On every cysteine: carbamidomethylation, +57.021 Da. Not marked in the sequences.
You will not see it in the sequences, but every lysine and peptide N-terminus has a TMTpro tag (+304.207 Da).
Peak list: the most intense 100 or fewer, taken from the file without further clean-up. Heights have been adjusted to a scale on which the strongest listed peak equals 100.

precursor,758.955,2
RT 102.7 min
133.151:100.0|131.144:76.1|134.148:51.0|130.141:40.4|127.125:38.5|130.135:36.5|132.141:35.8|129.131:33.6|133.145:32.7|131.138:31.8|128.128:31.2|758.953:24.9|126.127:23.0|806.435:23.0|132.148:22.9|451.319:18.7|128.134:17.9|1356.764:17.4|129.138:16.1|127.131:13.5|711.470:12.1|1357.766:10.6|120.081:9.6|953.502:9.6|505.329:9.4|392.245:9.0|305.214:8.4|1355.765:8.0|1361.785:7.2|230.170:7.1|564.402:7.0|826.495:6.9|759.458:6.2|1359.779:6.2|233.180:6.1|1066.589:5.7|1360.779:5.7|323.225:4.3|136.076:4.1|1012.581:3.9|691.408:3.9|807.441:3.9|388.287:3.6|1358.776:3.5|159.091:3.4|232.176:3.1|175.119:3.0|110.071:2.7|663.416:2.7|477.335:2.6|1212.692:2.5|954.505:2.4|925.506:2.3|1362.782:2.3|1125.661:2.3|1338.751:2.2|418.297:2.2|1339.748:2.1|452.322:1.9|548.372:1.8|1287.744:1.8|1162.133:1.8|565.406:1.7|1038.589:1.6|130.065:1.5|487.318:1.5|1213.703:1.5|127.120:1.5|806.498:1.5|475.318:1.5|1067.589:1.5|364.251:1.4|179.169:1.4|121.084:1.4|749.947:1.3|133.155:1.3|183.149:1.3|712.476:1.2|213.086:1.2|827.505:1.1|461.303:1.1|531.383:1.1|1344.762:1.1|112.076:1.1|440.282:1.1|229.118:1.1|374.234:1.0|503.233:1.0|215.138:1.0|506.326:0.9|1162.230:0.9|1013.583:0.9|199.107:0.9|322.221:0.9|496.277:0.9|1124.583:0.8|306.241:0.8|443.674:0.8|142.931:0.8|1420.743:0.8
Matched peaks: y1 +K = 451.319, y2 +L = 564.402, y3 +F = 711.470, y4 +D = 826.495, y5 +W = 1012.581, y6 +L = 1125.661, b1 +S = 392.245, b2 +L = 505.329, b3 +W = 691.408, b4 +D = 806.435, b5 +F = 953.502, b6 +L = 1066.589, b2-H2O = 487.318, a1 = 364.251, a2 = 477.335, a3 = 663.416, a5 = 925.506, a6 = 1038.589, precursor-H2O 2+ = 749.947, precursor 2+ = 758.953, imm(F) = 120.081, imm(W) = 159.091, cleaved tag = 305.214, reporter ion = 126.127, reporter ion = 127.120, reporter ion = 127.125, reporter ion = 127.131, reporter ion = 128.128, reporter ion = 128.134, reporter ion = 129.131, reporter ion = 129.138, reporter ion = 130.135, reporter ion = 130.141, reporter ion = 131.138, reporter ion = 131.144, reporter ion = 132.141, reporter ion = 132.148, reporter ion = 133.145, reporter ion = 133.151, reporter ion = 133.155, reporter ion = 134.148, imm(F) isotope = 121.084, y1 isotope = 452.322, y2 isotope = 565.406, y3 isotope = 712.476, precursor 2+ isotope = 759.458, b4 isotope = 807.441, y4 isotope = 827.505, b5 isotope = 954.505, y5 isotope = 1013.583, b6 isotope = 1067.589
Peptide: SLWDFLK
Probability correct: 99%
Bonds covered: 6 of 6 | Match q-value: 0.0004 | From protein: Apolipoprotein B-100 (APOB, P04114) | Position in protein: 3683-3689 | Neutral mass: 1515.895 Da

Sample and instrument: The sample material stems from Homo sapiens. Proteins were subjected to digestion with trypsin. Spectra were acquired by HCD fragmentation; the instrument was Orbitrap Exploris 480.